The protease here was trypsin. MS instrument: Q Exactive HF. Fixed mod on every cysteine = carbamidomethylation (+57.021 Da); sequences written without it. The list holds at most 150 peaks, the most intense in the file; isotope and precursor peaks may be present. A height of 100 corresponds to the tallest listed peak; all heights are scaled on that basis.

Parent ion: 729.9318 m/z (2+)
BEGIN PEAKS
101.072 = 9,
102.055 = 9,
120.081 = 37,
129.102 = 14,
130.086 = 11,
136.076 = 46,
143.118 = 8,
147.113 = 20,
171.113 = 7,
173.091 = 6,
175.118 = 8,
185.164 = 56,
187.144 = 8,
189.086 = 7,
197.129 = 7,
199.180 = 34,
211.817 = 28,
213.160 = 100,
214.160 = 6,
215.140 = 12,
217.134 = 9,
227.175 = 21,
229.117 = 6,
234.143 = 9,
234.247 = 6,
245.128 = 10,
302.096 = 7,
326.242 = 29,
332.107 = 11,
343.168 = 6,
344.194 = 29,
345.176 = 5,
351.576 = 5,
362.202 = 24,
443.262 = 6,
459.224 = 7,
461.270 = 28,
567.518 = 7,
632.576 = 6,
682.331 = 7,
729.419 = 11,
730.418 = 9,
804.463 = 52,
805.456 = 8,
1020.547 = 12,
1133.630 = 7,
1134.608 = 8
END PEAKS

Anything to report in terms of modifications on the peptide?
No modifications to list.

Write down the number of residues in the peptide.
13 residues.

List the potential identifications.
VLIITDPFVVQSK
Assignment confidence: secure

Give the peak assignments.
y1	147.113
y2	234.143
y3	362.202
y4	461.270
y7	804.463
y9	1020.547
y10	1133.630
b2	213.160
b3	326.242
y1-H2O	129.102
y1-NH3	130.086
y3-H2O	344.194
y3-NH3	345.176
y4-H2O	443.262
a2	185.164
int IT-CO	187.144
int IT-H2O	197.129
int LI-CO	199.180
int IT	215.140
int PF-CO	217.134
int LI	227.175
int PF	245.128
int DPFV	459.224
immonium Q	101.072
immonium F	120.081
b2 M+1	214.160
y7 M+1	805.456

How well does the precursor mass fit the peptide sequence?
Compared with the calculated m/z (729.9320), the error amounts to -0.2 ppm.

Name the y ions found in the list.
y1, y2, y3, y4, y7, y9 and y10.

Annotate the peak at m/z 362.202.
The peak at m/z 362.202 is assigned to y3, which represents the last 3 residues (QSK), charge 1+.